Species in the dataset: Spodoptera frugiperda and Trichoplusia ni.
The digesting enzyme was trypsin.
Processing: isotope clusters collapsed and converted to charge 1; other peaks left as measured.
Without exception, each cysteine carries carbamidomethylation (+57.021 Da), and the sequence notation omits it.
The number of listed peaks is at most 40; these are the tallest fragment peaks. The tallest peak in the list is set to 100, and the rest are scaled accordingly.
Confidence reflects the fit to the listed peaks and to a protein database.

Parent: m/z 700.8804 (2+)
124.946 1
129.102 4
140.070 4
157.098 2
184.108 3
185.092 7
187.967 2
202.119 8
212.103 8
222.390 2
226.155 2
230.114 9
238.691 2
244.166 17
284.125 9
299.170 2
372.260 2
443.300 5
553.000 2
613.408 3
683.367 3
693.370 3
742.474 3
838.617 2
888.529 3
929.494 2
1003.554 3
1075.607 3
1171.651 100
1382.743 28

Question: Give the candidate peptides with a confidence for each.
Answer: QTPADFQAVAKPK - very high

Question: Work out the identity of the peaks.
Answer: y11 = 1171.651 | y2 = 244.166 | b2 = 230.114 | PAD internal = 284.125 | b2-H2O = 212.103 | a2 = 202.119 | y4 = 443.300 | y1-H2O = 129.102 | y6 = 613.408 | y8 = 888.529 | y9 = 1003.554 | y3 = 372.260 | a3 = 299.170 | y2-H2O = 226.155

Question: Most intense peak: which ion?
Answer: m/z 1171.651 corresponds to y11, i.e. the last 11 residues (PADFQAVAKPK), charge 1+.

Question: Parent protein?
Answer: Fatty acid synthase (SFRICE_016610, A0A2H1WN88, Spodoptera frugiperda), residues 1941 to 1953 (shared; other genes: 2).